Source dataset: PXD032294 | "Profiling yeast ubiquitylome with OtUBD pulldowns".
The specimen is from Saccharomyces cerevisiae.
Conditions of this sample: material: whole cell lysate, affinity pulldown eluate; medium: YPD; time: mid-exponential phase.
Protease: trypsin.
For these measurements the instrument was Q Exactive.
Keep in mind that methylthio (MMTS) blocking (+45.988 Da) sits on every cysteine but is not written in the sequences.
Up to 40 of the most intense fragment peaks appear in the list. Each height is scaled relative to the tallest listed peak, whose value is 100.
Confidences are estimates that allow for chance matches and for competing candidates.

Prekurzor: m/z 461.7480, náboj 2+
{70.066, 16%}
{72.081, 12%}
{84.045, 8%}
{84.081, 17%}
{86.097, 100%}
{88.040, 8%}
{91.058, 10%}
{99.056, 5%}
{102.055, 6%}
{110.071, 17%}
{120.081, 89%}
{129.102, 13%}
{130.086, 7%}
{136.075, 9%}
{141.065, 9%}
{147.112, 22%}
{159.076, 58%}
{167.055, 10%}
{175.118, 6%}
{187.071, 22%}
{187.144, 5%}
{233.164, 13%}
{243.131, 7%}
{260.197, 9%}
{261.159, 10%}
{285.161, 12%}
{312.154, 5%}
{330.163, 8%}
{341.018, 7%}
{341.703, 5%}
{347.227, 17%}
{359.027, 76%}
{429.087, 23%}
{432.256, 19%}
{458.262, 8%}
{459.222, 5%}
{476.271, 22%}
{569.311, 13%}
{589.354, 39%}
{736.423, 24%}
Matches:
- DAFLESIK (99%)
PTMs: none
Chemical formula: C42H67N9O14
Calculated monoisotopic mass: 921.4807 Da
Error: +0.8 ppm
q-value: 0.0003
From protein: Ubiquitin carboxyl-terminal hydrolase 2 (UBP2, Q01476)
Precursor neutral mass: 921.481 Da
Order taken from the database: D1-A2
What each peak is:
84.045  imm E-H2O
84.081  imm K-NH3
86.097  imm L/I
88.040  a1
102.055  imm E
120.081  imm F
129.102  y1-H2O
130.086  y1-NH3
147.112  y1
159.076  a2
187.071  b2
233.164  FL-CO internal
243.131  LE internal
260.197  y2
261.159  FL internal
312.154  LES-H2O internal
330.163  LES internal
347.227  y3
458.262  y4-H2O
476.271  y4
589.354  y5
736.423  y6